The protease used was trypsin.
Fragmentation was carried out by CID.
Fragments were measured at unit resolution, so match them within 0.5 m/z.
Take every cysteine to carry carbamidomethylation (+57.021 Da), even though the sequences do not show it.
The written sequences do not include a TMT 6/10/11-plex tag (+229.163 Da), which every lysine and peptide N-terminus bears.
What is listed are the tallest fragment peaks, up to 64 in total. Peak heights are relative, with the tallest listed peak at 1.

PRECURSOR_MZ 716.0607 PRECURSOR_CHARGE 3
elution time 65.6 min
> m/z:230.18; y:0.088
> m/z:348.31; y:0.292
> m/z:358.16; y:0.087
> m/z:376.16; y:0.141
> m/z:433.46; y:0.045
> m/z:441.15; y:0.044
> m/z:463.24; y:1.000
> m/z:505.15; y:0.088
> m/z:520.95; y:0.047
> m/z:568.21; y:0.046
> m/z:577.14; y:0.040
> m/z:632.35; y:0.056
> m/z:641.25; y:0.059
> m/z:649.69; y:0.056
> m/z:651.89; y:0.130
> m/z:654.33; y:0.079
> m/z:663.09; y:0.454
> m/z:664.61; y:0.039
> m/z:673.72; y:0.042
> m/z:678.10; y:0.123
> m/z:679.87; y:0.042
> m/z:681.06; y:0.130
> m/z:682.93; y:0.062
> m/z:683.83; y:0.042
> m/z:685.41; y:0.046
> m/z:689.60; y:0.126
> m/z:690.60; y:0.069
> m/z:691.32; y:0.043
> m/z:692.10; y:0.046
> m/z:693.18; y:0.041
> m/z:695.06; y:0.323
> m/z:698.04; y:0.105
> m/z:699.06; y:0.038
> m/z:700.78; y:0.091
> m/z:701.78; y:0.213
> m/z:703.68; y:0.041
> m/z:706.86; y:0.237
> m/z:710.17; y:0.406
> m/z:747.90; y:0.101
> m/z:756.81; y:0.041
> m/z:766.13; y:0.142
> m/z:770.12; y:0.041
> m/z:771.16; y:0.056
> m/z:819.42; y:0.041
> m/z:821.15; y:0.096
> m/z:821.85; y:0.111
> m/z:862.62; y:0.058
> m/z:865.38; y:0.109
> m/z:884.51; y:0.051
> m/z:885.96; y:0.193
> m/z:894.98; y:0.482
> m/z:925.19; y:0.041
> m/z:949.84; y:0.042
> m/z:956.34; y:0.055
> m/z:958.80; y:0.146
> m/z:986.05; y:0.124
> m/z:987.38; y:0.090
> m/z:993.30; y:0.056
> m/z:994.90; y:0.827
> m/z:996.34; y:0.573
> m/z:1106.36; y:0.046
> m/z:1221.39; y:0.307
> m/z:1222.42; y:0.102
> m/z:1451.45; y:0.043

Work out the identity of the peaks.
376.16 is y1 | 695.06 is y3 | 348.31 is y3²⁺ | 925.19 is y5 | 463.24 is y5²⁺ | 577.14 is y7²⁺ | 641.25 is y8²⁺ | 747.90 is y10²⁺ | 821.85 is y11²⁺ | 894.98 is y12²⁺ | 505.15 is b2 | 766.13 is b4 | 865.38 is b5 | 993.30 is b6 | 1106.36 is b7 | 1221.39 is b8 | 1451.45 is b10 | 678.10 is y3-NH3 | 568.21 is y7-H2O²⁺ | 358.16 is b1 or y1-H2O | 885.96 is b12²⁺ or y12-H2O²⁺ | 710.17 is p-H2O³⁺ | 1222.42 is b8 M+1

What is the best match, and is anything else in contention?
QFFNVQLDTEYRK
Match probability: 99%

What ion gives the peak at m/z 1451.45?
m/z 1451.45 is assigned as b10, that is, the first 10 residues (QFFNVQLDTE), charge 1+.